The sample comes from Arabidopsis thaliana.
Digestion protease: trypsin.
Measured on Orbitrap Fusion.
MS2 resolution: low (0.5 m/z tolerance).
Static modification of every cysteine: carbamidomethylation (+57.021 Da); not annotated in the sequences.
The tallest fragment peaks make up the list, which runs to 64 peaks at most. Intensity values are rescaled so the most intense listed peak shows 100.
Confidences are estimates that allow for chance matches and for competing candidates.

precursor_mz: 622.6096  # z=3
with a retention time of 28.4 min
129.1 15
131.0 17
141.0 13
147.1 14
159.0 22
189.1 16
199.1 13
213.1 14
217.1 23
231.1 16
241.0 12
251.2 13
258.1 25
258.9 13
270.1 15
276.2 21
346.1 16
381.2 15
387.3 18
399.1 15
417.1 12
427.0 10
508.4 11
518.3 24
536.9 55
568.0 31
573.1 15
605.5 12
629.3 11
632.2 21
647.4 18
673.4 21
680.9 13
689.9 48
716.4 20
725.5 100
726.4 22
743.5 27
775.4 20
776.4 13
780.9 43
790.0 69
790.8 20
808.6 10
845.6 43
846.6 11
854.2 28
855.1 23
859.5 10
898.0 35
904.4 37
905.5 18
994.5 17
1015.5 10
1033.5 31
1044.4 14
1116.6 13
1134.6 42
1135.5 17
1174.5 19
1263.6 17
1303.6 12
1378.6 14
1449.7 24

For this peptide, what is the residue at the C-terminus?
Lysine (K)

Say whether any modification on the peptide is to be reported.
Modifications to report: none.

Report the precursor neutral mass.
Take the m/z, subtract 1.00728, multiply what remains by 3, and you get 1864.807 Da.

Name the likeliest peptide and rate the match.
ASEEADETEEKELEEK (0.99)

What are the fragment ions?
y1-H2O 129.1 | a2 131.0 | b2-H2O 141.0 | y1 147.1 | b2 159.0 | y2-H2O 258.1 | b3-H2O 270.1 | y2 276.2 | y3-H2O 387.3 | b4-H2O 399.1 | b4 or b8 2+ 417.1 | y8-H2O 2+ 508.4 | y4 518.3 | y9 2+ 568.0 | y5-H2O 629.3 | y10 2+ 632.2 | y5 647.4 | y11 2+ 689.9 | y12-H2O 2+ 716.4 | y12 2+ 725.5 | y6 775.4 | y6 isotope 776.4 | y13-H2O 2+ 780.9 | y13 2+ 790.0 | y14-H2O 2+ 845.6 | y15 2+ 898.0 | y7 904.4 | y7 isotope 905.5 | y8 1033.5 | y9 1134.6 | y9 isotope 1135.5 | y10 1263.6 | y11 1378.6 | y12 1449.7

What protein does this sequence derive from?
Glutamate synthase 1 [NADH], chloroplastic (GLT1, Q9LV03), residues 1649 to 1664; it is shared, with other genes numbering 3.